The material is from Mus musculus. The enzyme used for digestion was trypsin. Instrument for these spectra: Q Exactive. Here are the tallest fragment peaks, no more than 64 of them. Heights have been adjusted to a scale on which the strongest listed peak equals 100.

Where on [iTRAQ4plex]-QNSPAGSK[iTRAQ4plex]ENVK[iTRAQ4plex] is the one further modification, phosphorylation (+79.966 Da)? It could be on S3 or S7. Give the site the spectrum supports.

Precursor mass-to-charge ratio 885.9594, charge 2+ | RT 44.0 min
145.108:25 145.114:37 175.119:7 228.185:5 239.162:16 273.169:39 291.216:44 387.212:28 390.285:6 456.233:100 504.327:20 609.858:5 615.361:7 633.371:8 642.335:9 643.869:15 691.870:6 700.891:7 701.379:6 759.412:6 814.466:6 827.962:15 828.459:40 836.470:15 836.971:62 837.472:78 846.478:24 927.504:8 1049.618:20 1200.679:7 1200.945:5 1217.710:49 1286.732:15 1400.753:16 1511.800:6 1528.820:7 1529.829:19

Putting the modification on S3 matches y7 at 1049.618 and y9 at 1217.710; putting it on S7 does not. Site: S3. Peptide: [iTRAQ4plex]-QNS[Phospho]PAGSK[iTRAQ4plex]ENVK[iTRAQ4plex].

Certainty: 99%
Ions assigned:
y1	291.22
y2	390.29
y3	504.33
y4	633.37
y7	1049.62
y9	1217.71
b1	273.17
b2	387.21
y4-H2O	615.36
y9-NH3	1200.68
y10-H3PO4	1286.73
y10-H3PO4++	643.87
y11-H3PO4++	700.89
b3-H3PO4	456.23
b10-H3PO4++	642.34
b11-H3PO4++	691.87
prec-H3PO4++	836.97
cleaved tag	145.11
prec-H3PO4++ isotope	837.47